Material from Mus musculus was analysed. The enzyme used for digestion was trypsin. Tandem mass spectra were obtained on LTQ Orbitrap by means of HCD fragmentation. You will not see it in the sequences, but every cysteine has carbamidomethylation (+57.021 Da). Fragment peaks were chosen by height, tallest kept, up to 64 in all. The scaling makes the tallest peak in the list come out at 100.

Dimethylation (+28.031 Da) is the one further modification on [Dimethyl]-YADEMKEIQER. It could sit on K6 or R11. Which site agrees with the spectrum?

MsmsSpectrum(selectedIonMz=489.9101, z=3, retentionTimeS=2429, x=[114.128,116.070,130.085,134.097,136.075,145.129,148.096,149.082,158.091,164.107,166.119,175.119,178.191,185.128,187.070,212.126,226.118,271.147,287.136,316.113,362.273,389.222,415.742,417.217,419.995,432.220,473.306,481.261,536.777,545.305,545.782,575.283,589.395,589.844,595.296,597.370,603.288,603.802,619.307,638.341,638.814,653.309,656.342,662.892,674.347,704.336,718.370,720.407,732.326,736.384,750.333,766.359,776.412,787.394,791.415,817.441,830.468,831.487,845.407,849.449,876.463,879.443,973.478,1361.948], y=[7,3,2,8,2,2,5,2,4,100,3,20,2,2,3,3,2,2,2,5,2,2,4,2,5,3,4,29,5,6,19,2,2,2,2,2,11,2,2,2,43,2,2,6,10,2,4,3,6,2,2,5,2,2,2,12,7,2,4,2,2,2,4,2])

The site of modification is K6; the peptide is [Dimethyl]-YADEMK[Dimethyl]EIQER. The evidence from y_1 at 175.119, y_4 at 545.305 and y_5 at 674.347 fits K6 and not R11.

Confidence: highly likely, 90%
Assigned peaks:
m/z 136.075: immonium Y
m/z 158.091: y_1-NH3
m/z 164.107: a_1
m/z 175.119: y_1
m/z 187.070: internal AD
m/z 287.136: y_2-NH3
m/z 316.113: internal ADE
m/z 415.742: y_6(2+)
m/z 417.217: internal EMK[Dimethyl]
m/z 432.220: y_3
m/z 481.261: y_7(2+)
m/z 536.777: y_8-H2O(2+)
m/z 545.305: y_4
m/z 545.782: y_8(2+)
m/z 638.814: y_10(2+)
m/z 656.342: y_5-H2O
m/z 674.347: y_5
m/z 830.468: y_6